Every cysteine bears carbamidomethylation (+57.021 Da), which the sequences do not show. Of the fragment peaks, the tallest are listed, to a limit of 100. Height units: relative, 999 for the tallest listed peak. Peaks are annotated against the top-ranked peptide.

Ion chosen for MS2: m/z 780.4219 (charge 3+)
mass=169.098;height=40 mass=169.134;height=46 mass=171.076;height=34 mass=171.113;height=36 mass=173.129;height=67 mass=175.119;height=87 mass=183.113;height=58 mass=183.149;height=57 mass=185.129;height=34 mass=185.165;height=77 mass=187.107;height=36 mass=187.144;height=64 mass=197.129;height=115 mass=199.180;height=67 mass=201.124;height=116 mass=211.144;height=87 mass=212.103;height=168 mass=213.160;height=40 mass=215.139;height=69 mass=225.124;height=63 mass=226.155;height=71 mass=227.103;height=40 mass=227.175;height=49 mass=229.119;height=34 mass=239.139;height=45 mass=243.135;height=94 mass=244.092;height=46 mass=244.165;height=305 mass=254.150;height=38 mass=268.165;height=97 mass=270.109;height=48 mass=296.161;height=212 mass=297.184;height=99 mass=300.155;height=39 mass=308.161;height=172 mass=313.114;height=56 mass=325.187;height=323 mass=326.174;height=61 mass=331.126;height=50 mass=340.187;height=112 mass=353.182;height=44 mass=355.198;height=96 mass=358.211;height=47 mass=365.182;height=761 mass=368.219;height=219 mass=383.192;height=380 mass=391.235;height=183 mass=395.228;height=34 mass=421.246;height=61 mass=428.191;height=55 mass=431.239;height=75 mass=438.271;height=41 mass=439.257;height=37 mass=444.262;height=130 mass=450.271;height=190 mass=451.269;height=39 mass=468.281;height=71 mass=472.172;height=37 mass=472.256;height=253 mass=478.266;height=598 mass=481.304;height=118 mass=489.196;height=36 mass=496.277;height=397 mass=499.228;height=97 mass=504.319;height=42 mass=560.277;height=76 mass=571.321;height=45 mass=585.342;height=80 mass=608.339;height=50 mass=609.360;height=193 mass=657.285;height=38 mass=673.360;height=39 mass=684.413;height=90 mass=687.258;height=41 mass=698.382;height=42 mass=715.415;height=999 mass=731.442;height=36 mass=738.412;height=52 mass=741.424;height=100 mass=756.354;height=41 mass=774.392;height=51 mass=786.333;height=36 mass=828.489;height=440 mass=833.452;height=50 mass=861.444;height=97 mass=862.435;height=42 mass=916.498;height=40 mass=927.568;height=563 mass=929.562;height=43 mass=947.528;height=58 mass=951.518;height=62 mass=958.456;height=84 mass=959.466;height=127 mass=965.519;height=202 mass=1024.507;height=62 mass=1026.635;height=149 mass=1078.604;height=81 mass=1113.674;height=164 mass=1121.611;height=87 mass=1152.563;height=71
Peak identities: {"y2 +PK": 244.17, "y3 +F": 391.24, "y4 +L": 504.32, "y6 +PN": 715.42, "y6 2+": 358.21, "y8 +VI": 927.57, "y9 +V": 1026.64, "y10 +S": 1113.67, "b2 +(-17.03)-QL": 225.12, "b3 +A": 296.16, "b4 +S": 383.19, "b5 +L": 496.28, "b6 +L": 609.36, "y2-H2O": 226.16, "y6-NH3": 698.38, "b4-H2O": 365.18, "b5-H2O": 478.27, "a2": 197.13, "a3": 268.17, "a4": 355.20, "a5": 468.28, "internal SV-H2O": 169.10, "internal SL-CO": 173.13, "internal SL-H2O": 183.11, "internal IP-CO": 183.15, "internal LA": 185.13, "internal VI-CO": 185.17, "internal SV": 187.11, "internal LL-CO": 199.18, "internal SL": 201.12, "internal IP": 211.14, "internal PN": 212.10, "internal VI": 213.16, "internal LE-CO": 215.14, "internal LL": 227.18, "internal LE": 243.14, "internal DQ": 244.09, "internal LEG": 300.16, "internal SDQ-H2O": 313.11, "internal IPN": 325.19, "internal SDQ": 331.13, "internal IPNL": 438.27, "internal PNLF": 472.26}
Likeliest peptide: (-17.03)-QLASLLEGTSDQSVVIPNLFPK (confident)
Chemical formula: C106H171N25O34 | Mass error: +0.8 ppm | Explained intensity: 63% | Backbone bonds with an ion: 12 of 21 | Protein match: Piezo-type mechanosensitive ion channel component 1 (PIEZO1, Q92508) | Location: 2337-2358 | Taxon: Homo sapiens | Order not fixed by the main ion series: Q1-L2, E7-Q12, V15-I16, P17-N18, P21-K22

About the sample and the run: The sample was obtained from Homo sapiens. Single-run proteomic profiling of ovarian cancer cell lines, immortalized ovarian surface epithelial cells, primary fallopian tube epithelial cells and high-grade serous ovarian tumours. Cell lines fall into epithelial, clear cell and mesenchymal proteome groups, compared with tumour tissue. Conditions of this sample: material: cell line; strain: OVCAR5. enzyme=trypsin. Fragment ions were generated by HCD.